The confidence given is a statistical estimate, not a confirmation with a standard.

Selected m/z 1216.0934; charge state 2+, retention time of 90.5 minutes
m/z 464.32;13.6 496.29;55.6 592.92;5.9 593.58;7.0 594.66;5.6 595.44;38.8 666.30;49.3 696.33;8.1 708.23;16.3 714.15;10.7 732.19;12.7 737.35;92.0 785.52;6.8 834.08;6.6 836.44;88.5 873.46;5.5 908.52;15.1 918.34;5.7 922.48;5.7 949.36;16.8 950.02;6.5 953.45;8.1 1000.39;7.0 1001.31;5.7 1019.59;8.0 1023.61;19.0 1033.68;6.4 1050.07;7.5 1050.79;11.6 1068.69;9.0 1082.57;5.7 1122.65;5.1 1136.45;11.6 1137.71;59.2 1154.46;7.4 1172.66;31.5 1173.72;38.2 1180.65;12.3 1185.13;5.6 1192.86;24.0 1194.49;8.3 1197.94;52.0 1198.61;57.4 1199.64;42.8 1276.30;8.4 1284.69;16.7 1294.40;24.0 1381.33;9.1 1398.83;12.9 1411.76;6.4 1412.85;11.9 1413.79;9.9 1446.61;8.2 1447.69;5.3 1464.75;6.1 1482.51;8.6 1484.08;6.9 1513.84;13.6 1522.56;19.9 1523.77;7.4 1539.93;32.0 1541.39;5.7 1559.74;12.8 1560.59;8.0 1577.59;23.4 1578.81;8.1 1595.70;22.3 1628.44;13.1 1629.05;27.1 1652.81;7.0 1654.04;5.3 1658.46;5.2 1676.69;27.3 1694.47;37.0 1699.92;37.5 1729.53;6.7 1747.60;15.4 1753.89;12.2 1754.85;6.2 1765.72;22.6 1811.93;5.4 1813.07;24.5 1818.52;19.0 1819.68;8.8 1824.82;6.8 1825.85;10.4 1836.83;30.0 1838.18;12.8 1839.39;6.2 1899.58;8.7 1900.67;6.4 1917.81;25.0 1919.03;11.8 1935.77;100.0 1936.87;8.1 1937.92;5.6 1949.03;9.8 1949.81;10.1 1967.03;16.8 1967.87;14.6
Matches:
#1 TASEMVLADDNFSTIVAAVEEGR(+6) - very high
Elemental formula: C96[13C]6H165N27O39S
Calculated monoisotopic mass: 2430.1680 Da
Precursor error: +1.7 ppm
Explained intensity: 48%
Bonds covered: 13 of 22
Marked peaks: y(4) 496.29 | y(5) 595.44 | y(6) 666.30 | b(7)-H2O 714.15 | b(7) 732.19 | y(7) 737.35 | b(8)-H2O 785.52 | y(8) 836.44 | b(9) 918.34 | y(9) 949.36 | y(10) 1050.79 | y(11) 1137.71 | y(12) 1284.69 | b(12) 1294.40 | y(13) 1398.83 | b(14)-H2O 1464.75 | b(14) 1482.51 | y(14) 1513.84 | b(15)-H2O 1577.59 | b(15) 1595.70 | b(16)-H2O 1676.69 | y(16) 1699.92 | b(17) 1765.72 | y(17) 1813.07 | b(18) 1836.83 | b(19)-H2O 1917.81 | b(19) 1935.77 | b(19) M+1 1936.87

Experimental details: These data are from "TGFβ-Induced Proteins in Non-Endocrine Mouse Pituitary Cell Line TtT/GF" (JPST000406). The sample material stems from Mus musculus. Experimental condition: strain: TtT/GF; material: cultured cells; silac mix: vehicle (light) and TGFβ (heavy); fraction: fraction 1. Peptides were produced with trypsin as the protease. Which instrument? LTQ Orbitrap. Fragment tolerance: 0.5 m/z.